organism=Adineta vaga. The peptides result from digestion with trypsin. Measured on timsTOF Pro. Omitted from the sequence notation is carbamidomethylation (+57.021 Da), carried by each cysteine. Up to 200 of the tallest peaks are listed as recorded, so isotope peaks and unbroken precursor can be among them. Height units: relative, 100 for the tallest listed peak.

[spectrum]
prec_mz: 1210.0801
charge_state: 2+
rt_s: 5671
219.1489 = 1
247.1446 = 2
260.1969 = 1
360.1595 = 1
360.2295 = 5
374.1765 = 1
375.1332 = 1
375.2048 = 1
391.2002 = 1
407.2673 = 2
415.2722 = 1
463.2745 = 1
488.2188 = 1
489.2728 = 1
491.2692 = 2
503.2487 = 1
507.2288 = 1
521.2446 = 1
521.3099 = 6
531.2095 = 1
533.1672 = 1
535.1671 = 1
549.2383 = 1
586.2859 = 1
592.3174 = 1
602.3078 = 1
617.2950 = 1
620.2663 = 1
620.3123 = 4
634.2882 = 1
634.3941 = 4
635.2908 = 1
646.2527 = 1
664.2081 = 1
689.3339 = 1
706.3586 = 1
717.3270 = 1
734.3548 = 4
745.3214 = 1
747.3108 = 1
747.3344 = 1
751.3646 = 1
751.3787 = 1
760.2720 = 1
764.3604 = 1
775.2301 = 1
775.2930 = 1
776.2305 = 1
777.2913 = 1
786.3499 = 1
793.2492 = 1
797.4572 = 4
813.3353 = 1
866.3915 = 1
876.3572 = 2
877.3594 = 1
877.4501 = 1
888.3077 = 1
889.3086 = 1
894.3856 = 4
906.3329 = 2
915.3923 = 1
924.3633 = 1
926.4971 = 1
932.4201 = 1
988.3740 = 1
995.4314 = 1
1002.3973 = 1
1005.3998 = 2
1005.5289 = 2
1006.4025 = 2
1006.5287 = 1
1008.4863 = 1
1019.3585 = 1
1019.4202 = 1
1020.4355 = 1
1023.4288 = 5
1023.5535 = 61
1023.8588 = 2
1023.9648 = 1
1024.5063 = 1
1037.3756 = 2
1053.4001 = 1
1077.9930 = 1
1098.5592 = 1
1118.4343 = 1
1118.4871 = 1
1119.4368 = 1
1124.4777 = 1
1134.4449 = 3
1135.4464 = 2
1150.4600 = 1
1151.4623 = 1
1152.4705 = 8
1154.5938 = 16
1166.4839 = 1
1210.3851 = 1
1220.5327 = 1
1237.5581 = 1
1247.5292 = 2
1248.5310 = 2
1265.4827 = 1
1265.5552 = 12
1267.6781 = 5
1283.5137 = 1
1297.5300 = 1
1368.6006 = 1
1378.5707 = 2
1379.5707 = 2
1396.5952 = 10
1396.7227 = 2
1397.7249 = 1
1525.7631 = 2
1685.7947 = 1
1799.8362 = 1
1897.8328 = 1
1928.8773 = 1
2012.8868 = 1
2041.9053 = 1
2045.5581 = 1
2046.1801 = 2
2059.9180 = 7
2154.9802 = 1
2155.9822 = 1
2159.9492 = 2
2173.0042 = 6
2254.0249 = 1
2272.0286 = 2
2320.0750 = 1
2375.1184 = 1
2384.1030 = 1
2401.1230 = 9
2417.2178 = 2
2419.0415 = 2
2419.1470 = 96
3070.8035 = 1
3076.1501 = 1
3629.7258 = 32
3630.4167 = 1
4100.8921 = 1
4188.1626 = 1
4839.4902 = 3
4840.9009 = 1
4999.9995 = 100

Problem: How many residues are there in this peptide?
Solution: It has 19 residues.

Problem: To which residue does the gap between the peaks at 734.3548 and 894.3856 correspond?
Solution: Delta = 160.0308; match: cysteine (C) with carbamidomethylation (residue mass 160.0306).

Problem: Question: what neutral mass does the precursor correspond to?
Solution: 2418.146 Da, obtained as 2 × (m/z − 1.00728).

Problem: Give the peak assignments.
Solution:
260.20  y2
407.27  y3
521.31  y4
634.39  y5
797.46  y6
926.50  y7
1023.55  y8
1154.59  y9
1267.68  y10
1396.72  y11
1525.76  y12
1685.79  y13
1799.84  y14
1928.88  y15
2059.92  y16
2173.00  y17
2320.08  y18
247.14  b2
360.23  b3
491.27  b4
620.31  b5
734.35  b6
894.39  b7
1023.43  b8
1152.47  b9
1265.56  b10
1396.60  b11
2012.89  b16
2159.95  b17
2041.91  y16-H2O
2154.98  y17-H2O
1077.99  y17-H2O^2
602.31  b5-H2O
717.33  b6-NH3
219.15  a2
463.27  a4
592.32  a5
706.36  a6
866.39  a7
995.43  a8
1124.48  a9
1237.56  a10
1368.60  a11
2419.15  prec
374.18  IME internal
375.13  MEN internal
375.20  LNF internal
391.20  YLN internal
488.22  IMEN internal
503.25  PEYL internal
521.24  FIME internal
533.17  ENCE internal
535.17  MENC internal
617.30  PEYLN internal
764.36  PEYLNF internal
1397.72  y11 13C
2155.98  y17-H2O 13C

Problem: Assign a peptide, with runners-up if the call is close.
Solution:
1) VFIMENCEELMPEYLNFIK [confident, 99%]

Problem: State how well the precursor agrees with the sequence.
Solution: The error is +6.1 ppm relative to the theoretical m/z of 1210.0728.

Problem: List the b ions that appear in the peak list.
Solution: b2, b3, b4, b5, b6, b7, b8, b9, b10, b11, b16 and b17.

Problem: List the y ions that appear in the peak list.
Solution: y2, y3, y4, y5, y6, y7, y8, y9, y10, y11, y12, y13, y14, y15, y16, y17 and y18.